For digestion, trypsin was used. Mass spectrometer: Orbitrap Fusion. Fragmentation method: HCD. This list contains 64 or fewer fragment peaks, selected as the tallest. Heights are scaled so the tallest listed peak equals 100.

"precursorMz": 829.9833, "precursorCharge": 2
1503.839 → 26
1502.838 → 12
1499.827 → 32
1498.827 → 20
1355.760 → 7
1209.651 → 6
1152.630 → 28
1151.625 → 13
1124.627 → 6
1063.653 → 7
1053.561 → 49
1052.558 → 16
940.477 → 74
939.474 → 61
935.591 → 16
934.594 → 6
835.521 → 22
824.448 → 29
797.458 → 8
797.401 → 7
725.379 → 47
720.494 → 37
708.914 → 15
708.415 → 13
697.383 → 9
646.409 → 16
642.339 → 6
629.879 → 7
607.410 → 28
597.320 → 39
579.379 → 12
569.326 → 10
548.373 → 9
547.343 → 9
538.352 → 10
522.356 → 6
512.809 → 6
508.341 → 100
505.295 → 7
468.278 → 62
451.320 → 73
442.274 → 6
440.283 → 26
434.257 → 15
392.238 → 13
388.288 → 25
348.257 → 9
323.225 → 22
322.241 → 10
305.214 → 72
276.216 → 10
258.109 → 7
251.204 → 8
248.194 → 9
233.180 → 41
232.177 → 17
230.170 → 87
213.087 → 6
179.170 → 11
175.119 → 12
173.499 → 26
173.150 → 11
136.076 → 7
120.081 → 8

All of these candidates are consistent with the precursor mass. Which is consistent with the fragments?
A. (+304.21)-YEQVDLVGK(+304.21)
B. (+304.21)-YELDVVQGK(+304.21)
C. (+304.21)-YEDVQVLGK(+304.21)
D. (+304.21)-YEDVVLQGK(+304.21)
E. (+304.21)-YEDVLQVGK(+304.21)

The answer is A. Tally of matched b and y ions: 13 for A, 5 for B, 7 for C, 5 for D and 7 for E.

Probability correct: 0.99
Identified fragments: 136.076 (Imm-Y), 258.109 (internal EQ), 305.214 (tag ion), 440.283 (a1+), 451.320 (y1+), 468.278 (b1+), 508.341 (y2+), 569.326 (a2+), 597.320 (b2+), 607.410 (y3+), 697.383 (a3+), 720.494 (y4+), 725.379 (b3+), 824.448 (b4+), 835.521 (y5+), 934.594 (y6+), 939.474 (b5+), 1052.558 (b6+), 1151.625 (b7+)